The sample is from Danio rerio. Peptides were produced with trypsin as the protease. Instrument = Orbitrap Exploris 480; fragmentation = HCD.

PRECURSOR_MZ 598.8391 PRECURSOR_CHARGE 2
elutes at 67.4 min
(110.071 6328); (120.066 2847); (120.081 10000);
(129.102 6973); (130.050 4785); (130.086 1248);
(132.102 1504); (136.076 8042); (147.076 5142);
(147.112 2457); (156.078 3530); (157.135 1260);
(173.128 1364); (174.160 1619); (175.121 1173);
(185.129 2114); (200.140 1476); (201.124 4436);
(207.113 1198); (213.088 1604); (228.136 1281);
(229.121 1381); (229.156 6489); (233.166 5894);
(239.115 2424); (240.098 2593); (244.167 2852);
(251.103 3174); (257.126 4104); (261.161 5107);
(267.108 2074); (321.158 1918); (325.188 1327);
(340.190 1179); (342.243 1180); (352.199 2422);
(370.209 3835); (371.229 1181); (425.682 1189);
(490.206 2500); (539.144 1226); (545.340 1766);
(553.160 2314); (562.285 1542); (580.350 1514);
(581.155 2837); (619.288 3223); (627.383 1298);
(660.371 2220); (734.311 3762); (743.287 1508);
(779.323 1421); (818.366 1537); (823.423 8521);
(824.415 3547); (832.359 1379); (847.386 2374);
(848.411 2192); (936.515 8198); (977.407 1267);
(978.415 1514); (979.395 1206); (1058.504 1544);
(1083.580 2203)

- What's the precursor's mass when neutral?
  1195.664 Da = 2 × (m/z − 1.00728).

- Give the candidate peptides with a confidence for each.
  {"IFIYDEIRK": "near certain"}

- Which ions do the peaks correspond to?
  120.081 -> imm. F | 129.102 -> y1-H2O | 130.086 -> y1-NH3 | 136.076 -> imm. Y | 147.112 -> y1 | 233.166 -> a2 | 261.161 -> b2 | 545.340 -> y4 | 660.371 -> y5 | 823.423 -> y6 | 936.515 -> y7 | 1083.580 -> y8

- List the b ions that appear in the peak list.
  b2.

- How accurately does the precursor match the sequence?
  We calculate m/z 598.8373, so the error is +3.0 ppm.